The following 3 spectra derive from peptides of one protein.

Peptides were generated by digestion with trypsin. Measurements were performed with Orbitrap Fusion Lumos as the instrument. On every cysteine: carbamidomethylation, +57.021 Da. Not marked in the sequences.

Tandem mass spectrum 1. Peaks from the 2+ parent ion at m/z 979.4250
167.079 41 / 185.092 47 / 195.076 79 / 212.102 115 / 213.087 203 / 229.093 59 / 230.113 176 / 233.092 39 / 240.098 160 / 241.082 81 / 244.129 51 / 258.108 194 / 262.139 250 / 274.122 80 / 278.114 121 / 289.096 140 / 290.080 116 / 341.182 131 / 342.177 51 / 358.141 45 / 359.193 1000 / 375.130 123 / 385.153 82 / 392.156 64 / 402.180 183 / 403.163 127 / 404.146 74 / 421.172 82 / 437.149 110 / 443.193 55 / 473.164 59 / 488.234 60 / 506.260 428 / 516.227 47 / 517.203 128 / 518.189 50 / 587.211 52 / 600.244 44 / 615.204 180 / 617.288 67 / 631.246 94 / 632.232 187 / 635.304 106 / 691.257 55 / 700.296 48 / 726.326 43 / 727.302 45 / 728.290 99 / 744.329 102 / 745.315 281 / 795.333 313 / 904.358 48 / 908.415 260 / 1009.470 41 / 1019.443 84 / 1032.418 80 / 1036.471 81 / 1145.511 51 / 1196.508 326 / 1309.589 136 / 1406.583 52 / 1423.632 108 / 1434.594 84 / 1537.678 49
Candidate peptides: {"QEYNNLCQLCEFPDK": 0.99}
Fragment ions:
mz,ion
185.09,internal-PD-CO
213.09,internal-PD
229.09,internal-NN
230.11,a2
240.10,b2-H2O
241.08,b2-NH3
244.13,y2-H2O
258.11,b2
262.14,y2
274.12,internal-LC
278.11,internal-YN
289.10,internal-CQ
290.08,internal-CE
341.18,y3-H2O
342.18,internal-NNL
359.19,y3
392.16,internal-YNN
402.18,internal-LCQ
403.16,b3-H2O
404.15,b3-NH3
421.17,b3
437.15,internal-CEF
506.26,y4
517.20,b4-H2O
518.19,b4-NH3
617.29,y5-H2O
631.25,b5-H2O
632.23,b5-NH3
635.30,y5
744.33,b6-H2O
745.32,b6-NH3
795.33,y6
904.36,b7-H2O
908.42,y7
1019.44,y8-NH3
1032.42,b8-H2O
1036.47,y8
1145.51,b9-H2O
1196.51,y9
1309.59,y10
1423.63,y11
1537.68,y12

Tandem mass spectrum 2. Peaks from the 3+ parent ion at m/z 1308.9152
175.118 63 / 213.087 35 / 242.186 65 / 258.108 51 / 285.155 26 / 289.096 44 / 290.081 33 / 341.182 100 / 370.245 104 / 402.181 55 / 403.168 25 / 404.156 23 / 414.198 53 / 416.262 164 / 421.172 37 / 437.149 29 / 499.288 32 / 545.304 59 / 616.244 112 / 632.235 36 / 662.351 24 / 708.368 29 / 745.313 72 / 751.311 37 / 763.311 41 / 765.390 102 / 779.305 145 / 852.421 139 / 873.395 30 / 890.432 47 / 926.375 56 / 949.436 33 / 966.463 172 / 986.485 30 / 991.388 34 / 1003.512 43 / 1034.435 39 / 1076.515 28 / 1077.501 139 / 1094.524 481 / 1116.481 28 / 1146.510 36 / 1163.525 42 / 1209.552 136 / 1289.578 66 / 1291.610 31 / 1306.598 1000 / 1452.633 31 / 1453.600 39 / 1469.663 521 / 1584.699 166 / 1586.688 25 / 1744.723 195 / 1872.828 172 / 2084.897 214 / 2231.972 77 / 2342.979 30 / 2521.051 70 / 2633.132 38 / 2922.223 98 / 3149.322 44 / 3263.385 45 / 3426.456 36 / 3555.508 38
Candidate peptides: {"LKQEYNNLCQLCEFPDKCDYPDQNSGYEGALR": 0.99}
Fragment ions:
mz,ion
175.12,y1
213.09,internal-PD
242.19,b2
258.11,internal-QE
289.10,internal-CQ
290.08,internal-CE
341.18,internal-PDK
370.25,b3
402.18,internal-LCQ
403.17,internal-LCE
416.26,y4
421.17,internal-QEY
437.15,internal-CEF
499.29,b4
545.30,y5
616.24,internal-PDKCD
662.35,b5
708.37,y6
765.39,y7
779.31,internal-PDKCDY
852.42,y8
890.43,b7
949.44,y9-NH3
966.46,y9
986.49,b8-NH3
1003.51,b8
1034.44,y18-NH3(2+)
1076.52,y10-H2O
1077.50,y10-NH3
1094.52,y10
1116.48,y19(2+)
1209.55,y11
1289.58,y12-NH3
1291.61,b10
1306.60,y12
1452.63,y13-NH3
1469.66,y13
1584.70,y14
1744.72,y15
1872.83,y16
2084.90,y18
2231.97,y19
2342.98,y20-H2O
2521.05,y21
2922.22,y24
3149.32,y26
3263.39,y27
3426.46,y28
3555.51,y29

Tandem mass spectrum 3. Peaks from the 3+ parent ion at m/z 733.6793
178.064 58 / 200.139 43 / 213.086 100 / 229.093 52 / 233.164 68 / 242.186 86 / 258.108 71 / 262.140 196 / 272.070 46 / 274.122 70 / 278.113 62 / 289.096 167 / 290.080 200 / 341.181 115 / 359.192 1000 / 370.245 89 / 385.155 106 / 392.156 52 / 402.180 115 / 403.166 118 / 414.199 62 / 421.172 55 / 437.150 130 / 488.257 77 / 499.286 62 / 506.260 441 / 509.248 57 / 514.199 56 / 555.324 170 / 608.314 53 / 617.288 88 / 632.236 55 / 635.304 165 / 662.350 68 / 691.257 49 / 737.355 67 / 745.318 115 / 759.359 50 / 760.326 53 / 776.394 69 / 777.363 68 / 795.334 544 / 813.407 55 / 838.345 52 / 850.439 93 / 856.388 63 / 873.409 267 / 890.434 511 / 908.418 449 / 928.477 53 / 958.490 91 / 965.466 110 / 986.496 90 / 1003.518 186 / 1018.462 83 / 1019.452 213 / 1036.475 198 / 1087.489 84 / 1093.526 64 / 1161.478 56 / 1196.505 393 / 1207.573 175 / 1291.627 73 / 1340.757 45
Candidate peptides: {"LKQEYNNLCQLCEFPDK": 0.99}
Fragment ions:
mz,ion
213.09,internal-PD
229.09,internal-NN
242.19,b2
258.11,internal-QE
262.14,y2
272.07,internal-CE-H2O
274.12,internal-LC
278.11,internal-YN
289.10,internal-CQ
290.08,internal-CE
341.18,y3-H2O
359.19,y3
370.25,b3
385.16,internal-LCE-H2O
392.16,internal-YNN
402.18,internal-LCQ
403.17,internal-LCE
421.17,internal-QEY
437.15,internal-CEF
499.29,b4
506.26,y4
617.29,y5-H2O
635.30,y5
662.35,b5
759.36,b6-NH3
776.39,b6
795.33,y6
873.41,b7-NH3
890.43,b7
908.42,y7
986.50,b8-NH3
1003.52,b8
1018.46,y8-H2O
1019.45,y8-NH3
1036.48,y8
1196.51,y9

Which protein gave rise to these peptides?
Transferrin-like domain-containing protein (g.39930, A0A1B6GMU1, Cuerna arida).

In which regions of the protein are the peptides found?
LKQEYNNLCQLCEFPDK (15-31), LKQEYNNLCQLCEFPDKCDYPDQNSGYEGALR (15-46), QEYNNLCQLCEFPDK (17-31).

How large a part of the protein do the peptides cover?
32 of 200 amino acid residues (16%).